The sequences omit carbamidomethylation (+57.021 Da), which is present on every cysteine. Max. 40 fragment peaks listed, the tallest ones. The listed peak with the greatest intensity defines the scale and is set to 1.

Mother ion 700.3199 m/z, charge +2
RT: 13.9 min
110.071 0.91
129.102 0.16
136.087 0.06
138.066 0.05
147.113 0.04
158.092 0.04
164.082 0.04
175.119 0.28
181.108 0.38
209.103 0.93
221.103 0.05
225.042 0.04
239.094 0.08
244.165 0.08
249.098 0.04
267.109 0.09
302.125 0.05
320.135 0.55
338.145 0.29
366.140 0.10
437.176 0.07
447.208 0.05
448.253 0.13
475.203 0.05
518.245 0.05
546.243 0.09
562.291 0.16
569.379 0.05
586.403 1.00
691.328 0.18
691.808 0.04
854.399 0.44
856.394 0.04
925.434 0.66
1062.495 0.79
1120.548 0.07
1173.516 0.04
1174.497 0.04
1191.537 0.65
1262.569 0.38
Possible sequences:
* HAEHAYENSVSR (almost certain)
Modifications: none
Elemental formula: C58H86N20O21
Intensity explained: 78%
From protein: Transformer-2-related (G4VMJ2)
Residues: 23-34
Species: Schistosoma mansoni
Neutral mass: 1398.625 Da
Peaks accounted for:
110.071,imm. H
158.092,y1-NH3
175.119,y1
181.108,a2
209.103,b2
249.098,int(EH-H2O)
267.109,int(EH)
320.135,b3-H2O
338.145,b3
447.208,a4
448.253,y4
475.203,b4
518.245,a5
546.243,b5
562.291,y5
691.328,y6
691.808,prec-NH3++
854.399,y7
925.434,y8
1062.495,y9
1173.516,y10-H2O
1191.537,y10
1262.569,y11

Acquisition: The sample was taken from Schistosoma mansoni. Experimental condition: material: male head; time: adult, 45 days after mouse infection; sex: male. The sample was digested using trypsin.